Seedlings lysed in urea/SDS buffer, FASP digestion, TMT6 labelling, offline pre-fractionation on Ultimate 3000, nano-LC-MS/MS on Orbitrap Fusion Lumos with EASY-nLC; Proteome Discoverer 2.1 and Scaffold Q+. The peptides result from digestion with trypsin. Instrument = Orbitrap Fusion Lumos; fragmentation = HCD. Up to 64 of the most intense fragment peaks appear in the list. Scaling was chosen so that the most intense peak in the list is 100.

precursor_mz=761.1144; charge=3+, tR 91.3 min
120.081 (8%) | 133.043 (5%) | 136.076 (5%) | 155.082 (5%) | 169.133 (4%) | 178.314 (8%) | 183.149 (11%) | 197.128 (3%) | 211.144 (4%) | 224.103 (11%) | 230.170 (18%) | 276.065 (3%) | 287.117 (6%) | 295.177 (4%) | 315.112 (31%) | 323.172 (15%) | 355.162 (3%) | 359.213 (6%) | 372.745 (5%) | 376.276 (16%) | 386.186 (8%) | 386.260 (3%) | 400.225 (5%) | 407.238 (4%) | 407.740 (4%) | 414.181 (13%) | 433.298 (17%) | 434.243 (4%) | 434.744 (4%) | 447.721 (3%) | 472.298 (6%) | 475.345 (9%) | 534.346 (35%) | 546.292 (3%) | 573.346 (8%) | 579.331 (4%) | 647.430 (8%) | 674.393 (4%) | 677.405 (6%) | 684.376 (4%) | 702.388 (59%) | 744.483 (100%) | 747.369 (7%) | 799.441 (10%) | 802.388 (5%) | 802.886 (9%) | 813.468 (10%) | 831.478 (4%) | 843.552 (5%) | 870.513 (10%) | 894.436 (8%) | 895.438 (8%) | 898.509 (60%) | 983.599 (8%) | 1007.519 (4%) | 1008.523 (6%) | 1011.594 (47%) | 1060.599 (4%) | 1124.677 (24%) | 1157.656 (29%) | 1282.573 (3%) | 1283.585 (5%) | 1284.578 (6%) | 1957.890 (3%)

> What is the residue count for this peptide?
17 residues long.

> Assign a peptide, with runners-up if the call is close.
[+229.1629]-ELTEPVIIPGC[+57.0215]VPITGK[+229.1629]
Confidence in the match: 0.99

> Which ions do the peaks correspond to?
ion	m/z
y1	376.276
y2	433.298
y3	534.346
y4	647.430
y5	744.483
y5++	372.745
y6	843.552
y8	1060.599
y9	1157.656
y9++	579.331
b1	359.213
b2	472.298
b3	573.346
b4	702.388
b5	799.441
b6	898.509
b7	1011.594
b8	1124.677
b4-H2O	684.376
a4	674.393
a6	870.513
a7	983.599
internal PG	155.082
internal PV-CO	169.133
internal IP-CO	183.149
internal PV	197.128
internal IP	211.144
internal PGC[+57.0215]	315.112
internal PGC[+57.0215]V	414.181
Imm-C(cam)	133.043
intact tag	230.170

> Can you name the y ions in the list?
y1, y2, y3, y4, y5, y6, y8 and y9.

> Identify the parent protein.
UDP-glycosyltransferase 72B3 (UGT72B3, Q9LNI1), residues 164 to 180; it is shared, with other genes numbering 3.

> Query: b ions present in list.
b1, b2, b3, b4, b5, b6, b7 and b8.

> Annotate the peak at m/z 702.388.
Peak at m/z 702.388, assigned b4: the first 4 residues (ELTE), charge 1+.